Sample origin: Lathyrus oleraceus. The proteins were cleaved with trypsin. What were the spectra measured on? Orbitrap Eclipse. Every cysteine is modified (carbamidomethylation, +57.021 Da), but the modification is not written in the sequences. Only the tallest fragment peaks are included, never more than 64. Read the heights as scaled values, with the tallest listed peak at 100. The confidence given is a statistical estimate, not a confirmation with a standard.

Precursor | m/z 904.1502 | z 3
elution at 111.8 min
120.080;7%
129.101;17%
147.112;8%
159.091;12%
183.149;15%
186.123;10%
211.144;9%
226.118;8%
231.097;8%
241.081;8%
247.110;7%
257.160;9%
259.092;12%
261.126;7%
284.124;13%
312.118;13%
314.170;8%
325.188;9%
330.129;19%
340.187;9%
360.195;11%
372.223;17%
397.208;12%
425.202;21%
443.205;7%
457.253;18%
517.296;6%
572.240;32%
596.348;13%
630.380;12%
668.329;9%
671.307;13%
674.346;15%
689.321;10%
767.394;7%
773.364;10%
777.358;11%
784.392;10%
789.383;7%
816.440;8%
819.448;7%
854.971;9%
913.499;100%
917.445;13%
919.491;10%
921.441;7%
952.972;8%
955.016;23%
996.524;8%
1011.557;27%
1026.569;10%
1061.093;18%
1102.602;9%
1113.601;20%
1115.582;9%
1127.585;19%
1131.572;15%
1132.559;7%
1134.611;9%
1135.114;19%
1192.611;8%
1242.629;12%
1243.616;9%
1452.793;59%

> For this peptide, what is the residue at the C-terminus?
That is lysine (K).

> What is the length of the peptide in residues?
The peptide has 26 residues.

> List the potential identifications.
EEALM[+15.9949]VLAEAGKPLESLPADLAEAVK
Certainty: very strong

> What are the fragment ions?
129.101: y1-H2O, 147.112: y1, 183.149: PL-CO internal, 186.123: GK internal, 211.144: PL internal, 231.097: a2, 241.081: b2-H2O, 247.110: M[+15.9949]V internal, 257.160: AGK internal, 259.092: b2, 261.126: LM[+15.9949] internal, 284.124: PAD internal, 312.118: b3-H2O, 314.170: EAL internal, 330.129: b3, 340.187: PLE internal, 360.195: LM[+15.9949]V internal, 397.208: LPAD internal, 425.202: b4-H2O, 443.205: b4, 457.253: y9++, 517.296: y5, 572.240: b5-H2O, 630.380: y6, 671.307: b6-H2O, 689.321: b6, 784.392: b7-H2O, 816.440: y8, 819.448: y16++, 854.971: y17++, 913.499: y9, 919.491: y18++, 955.016: y19++, 1011.557: y20++, 1026.569: y10, 1061.093: y21++, 1102.602: y22-CH4SO++, 1113.601: y11, 1134.611: y22++, 1135.114: y22++ 13C, 1452.793: y14